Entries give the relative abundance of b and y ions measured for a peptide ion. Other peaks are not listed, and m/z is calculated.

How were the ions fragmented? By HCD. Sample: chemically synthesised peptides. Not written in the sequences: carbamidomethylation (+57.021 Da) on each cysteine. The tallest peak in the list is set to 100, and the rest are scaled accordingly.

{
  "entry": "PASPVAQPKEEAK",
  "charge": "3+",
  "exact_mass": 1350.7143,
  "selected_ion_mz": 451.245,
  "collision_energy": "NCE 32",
  "mz": [147.11,169.10,218.15,256.13,347.19,351.20,353.18,450.74,452.25,476.24,500.28,503.27,523.29,548.80,567.79,592.32,604.33,627.84,651.35,701.38,829.44,900.48,999.55,1096.60],
  "int": [21,53,20,34,8,16,5,12,26,12,9,2,16,74,1,35,9,10,4,100,7,41,14,5],
  "ann": ["y1","b2","y2","b3","y3","y6^2","b4","y8^2","b5","y4","y9^2","b10^2","b6","y10^2","b11^2","y11^2","y5","y12^2","b7","y6","y7","y8","y9","y10"]
}

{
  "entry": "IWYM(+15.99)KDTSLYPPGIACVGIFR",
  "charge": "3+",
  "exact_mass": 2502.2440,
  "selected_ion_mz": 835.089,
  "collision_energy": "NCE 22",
  "mz": [175.12,300.17,322.19,435.27,463.23,492.29,521.24,545.30,577.78,591.36,593.82,610.27,659.31,675.36,707.84,738.36,751.39,756.37,784.88,822.43,841.42,853.39,935.51,954.44,992.53,1041.47,1089.59,1102.55,1154.56,1186.64,1317.62,1349.70],
  "int": [1,2,1,1,1,1,1,2,2,1,100,1,4,4,2,1,1,1,1,2,1,1,1,1,1,1,8,1,3,9,13,1],
  "ann": ["y1","b2","y2","y3","b3","y4","b8^2","y10^2","b9^2","y5","y11^2","b4","b10^2","y12^2","b11^2","b5","y6","b12^2","b13^2","y7","b14^2","b6","y8","b7","y9","b8","y10","y19^2","b9","y11","b10","y12"]
}

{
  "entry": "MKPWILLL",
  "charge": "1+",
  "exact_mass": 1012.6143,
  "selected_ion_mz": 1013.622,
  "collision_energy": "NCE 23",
  "mz": [543.27,656.36,754.49,769.44,882.53],
  "int": [4,35,76,52,100],
  "ann": ["b4","b5","y6","b6","b7"]
}

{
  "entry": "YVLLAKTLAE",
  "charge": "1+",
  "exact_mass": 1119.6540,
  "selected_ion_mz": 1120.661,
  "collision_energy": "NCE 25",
  "mz": [219.10,263.14,376.22,433.23,489.31,560.34,561.32,632.36,688.44,745.45,789.49,858.53,902.57,957.60,973.61],
  "int": [1,13,51,1,41,64,50,31,31,16,94,18,97,1,100],
  "ann": ["y2","b2","b3","y4","b4","b5","y5","y6","b6","y7","b7","y8","b8","y9","b9"]
}